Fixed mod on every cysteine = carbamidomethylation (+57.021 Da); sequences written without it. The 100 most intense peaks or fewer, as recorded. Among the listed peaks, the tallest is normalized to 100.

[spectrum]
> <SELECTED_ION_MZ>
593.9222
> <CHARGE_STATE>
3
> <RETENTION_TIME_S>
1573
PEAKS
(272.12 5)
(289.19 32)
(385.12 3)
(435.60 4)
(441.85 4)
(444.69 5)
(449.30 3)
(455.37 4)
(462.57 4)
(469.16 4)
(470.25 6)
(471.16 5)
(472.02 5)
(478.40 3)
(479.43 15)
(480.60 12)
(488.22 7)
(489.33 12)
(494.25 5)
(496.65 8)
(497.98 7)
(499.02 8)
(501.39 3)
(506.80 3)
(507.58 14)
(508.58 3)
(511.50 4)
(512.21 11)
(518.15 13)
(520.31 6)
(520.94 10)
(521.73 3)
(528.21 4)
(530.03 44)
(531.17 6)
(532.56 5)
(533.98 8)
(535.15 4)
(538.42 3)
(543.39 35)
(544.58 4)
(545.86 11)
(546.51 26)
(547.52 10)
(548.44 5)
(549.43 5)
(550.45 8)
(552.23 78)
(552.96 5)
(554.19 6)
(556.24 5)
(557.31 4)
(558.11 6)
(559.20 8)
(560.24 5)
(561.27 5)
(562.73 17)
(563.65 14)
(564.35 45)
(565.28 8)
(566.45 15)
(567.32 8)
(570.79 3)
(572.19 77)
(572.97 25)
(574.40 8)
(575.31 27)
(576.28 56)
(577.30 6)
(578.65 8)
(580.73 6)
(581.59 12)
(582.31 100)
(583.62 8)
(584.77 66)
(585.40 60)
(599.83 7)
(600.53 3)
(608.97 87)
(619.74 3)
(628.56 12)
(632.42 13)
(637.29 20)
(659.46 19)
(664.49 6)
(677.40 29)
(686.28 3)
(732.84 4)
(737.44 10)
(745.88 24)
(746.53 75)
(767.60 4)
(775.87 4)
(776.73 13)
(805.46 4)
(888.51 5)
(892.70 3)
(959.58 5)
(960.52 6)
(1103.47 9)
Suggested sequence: NIHESCM[Oxidation]SQIGW[Dioxidation]NR
Match probability: 90%
Next best: none
Modifications: oxidation on M7 and dioxidation on W12; Elemental formula: C71H110N24O26S2; Monoisotopic mass: 1778.7465 Da; Mass error: -0.9 ppm; Cleavages seen: 9 of 13; Taxon: Homo sapiens; Neutral mass: 1778.745 Da; Residues whose order the peaks leave open: N1-I2, H3-E4, S5-C6, N13-R14
Marked peaks:
- 289.19: y2
- 479.43: b8-H2O^2+
- 489.33: y3-H2O
- 494.25: b4
- 520.31: y8^2+
- 543.39: b9-H2O^2+
- 552.23: b9^2+
- 564.35: y4
- 565.28: y4 13C
- 608.97: b10^2+
- 628.56: b11-H2O^2+
- 637.29: b11^2+
- 659.46: y5-H2O
- 677.40: y5
- 737.44: b12-H2O^2+
- 746.53: b12^2+
- 776.73: y12^2+
- 805.46: y6
- 888.51: b7
- 1103.47: b9

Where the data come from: Sample species: Homo sapiens. Recorded for this sample: genotype: G6PD site-specific acetyl-lysine K386; extract: in-gel trypsin digest of G6PD band. Digest: trypsin. The instrument was LTQ Orbitrap, and the fragmentation method was CID. Fragment tolerance: 0.5 m/z.